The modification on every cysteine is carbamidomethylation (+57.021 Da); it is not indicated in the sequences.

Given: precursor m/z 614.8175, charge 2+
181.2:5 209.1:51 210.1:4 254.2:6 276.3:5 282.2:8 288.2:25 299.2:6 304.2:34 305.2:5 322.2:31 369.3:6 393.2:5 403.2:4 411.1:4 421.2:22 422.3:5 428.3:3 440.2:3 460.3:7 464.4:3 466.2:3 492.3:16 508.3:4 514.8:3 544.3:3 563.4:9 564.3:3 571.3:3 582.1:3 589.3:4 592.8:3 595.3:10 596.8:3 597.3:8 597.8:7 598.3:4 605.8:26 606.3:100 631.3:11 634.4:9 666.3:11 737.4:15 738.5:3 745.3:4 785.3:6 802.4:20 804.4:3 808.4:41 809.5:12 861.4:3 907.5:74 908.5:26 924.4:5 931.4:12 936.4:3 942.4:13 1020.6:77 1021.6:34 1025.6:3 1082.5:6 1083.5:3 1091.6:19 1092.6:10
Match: HAIVAAASTMEK (firm)
Modifications: none | Bonds covered: 10 of 11 | Protein's organism: Prymnesium parvum | Observed mass: 1227.620 Da | Stretches of unproven order: T9-M10
Annotation: 276.3 y2, 508.3 y4, 595.3 y5, 666.3 y6, 737.4 y7, 369.3 y7++, 808.4 y8, 907.5 y9, 1020.6 y10, 1091.6 y11, 209.1 b2, 322.2 b3, 421.2 b4, 492.3 b5, 563.4 b6, 282.2 b6++, 634.4 b7, 1082.5 b11, 304.2 b3-H2O, 403.2 b4-H2O, 804.4 b9-H2O, 181.2 a2, 464.4 a5, 605.8 p-H2O++, 422.3 b4 iso1, 564.3 b6 iso1, 738.5 y7 iso1, 809.5 y8 iso1, 908.5 y9 iso1, 1021.6 y10 iso1, 1083.5 b11 iso1, 1092.6 y11 iso1

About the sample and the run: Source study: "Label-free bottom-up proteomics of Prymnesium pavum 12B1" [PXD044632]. Origin (species): Prymnesium parvum. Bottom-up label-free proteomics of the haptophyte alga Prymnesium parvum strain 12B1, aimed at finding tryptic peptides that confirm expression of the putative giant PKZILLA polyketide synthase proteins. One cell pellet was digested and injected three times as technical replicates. Sample conditions: strain: 12B1; material: lyophilized cell pellet; extract: tryptic peptides (urea/SDS lysate). The digesting enzyme was trypsin. Acquisition details: instrument Orbitrap Fusion, fragmentation CID. MS2 resolution: low (0.5 m/z tolerance).